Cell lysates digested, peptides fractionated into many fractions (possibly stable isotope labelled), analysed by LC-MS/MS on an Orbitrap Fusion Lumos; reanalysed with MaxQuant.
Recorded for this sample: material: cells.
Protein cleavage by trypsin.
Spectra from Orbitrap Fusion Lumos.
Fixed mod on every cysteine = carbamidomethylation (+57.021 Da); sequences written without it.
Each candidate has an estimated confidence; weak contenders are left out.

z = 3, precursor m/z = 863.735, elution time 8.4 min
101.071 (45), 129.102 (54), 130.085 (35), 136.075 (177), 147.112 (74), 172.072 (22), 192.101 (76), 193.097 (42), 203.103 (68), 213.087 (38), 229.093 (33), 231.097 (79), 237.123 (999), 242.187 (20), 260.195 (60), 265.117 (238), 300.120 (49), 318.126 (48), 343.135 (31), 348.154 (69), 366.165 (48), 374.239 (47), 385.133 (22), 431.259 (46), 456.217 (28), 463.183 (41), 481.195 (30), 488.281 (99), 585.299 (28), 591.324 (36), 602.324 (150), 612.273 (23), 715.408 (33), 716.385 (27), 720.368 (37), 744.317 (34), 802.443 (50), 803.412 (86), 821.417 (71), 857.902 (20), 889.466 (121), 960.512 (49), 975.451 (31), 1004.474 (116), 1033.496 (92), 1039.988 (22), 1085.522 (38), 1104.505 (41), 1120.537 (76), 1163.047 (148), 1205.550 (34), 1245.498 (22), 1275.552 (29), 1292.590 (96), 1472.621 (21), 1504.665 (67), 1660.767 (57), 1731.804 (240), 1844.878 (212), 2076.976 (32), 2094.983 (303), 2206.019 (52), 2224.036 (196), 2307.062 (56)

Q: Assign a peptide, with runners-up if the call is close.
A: TYTESYIARPDGDCASSLNGGNIK 0.99

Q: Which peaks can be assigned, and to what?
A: {"129.102": "y1-18", "130.085": "y1-17", "136.075": "Y immonium", "147.112": "y1", "172.072": "internal NG", "203.103": "internal TE-28", "213.087": "internal PD", "229.093": "internal NGG", "231.097": "internal TE", "237.123": "a2", "242.187": "y2-18", "260.195": "y2", "265.117": "b2", "300.120": "internal TES-18", "318.126": "internal TES", "343.135": "internal NGGN", "348.154": "b3-18", "366.165": "b3", "374.239": "y3", "385.133": "internal PDGD", "431.259": "y4", "481.195": "internal YTES", "488.281": "y5", "585.299": "y6-17", "602.324": "y6", "715.408": "y7", "744.317": "y15-17^2+", "802.443": "y8", "889.466": "y9", "960.512": "y10", "1004.474": "y19^2+", "1085.522": "b9", "1120.537": "y11", "1163.047": "y22^2+", "1275.552": "y13-17", "1292.590": "y13", "1504.665": "y15", "1660.767": "y16", "1731.804": "y17", "1844.878": "y18", "2076.976": "y20-18", "2094.983": "y20", "2206.019": "y21-18", "2224.036": "y21", "2307.062": "y22-18"}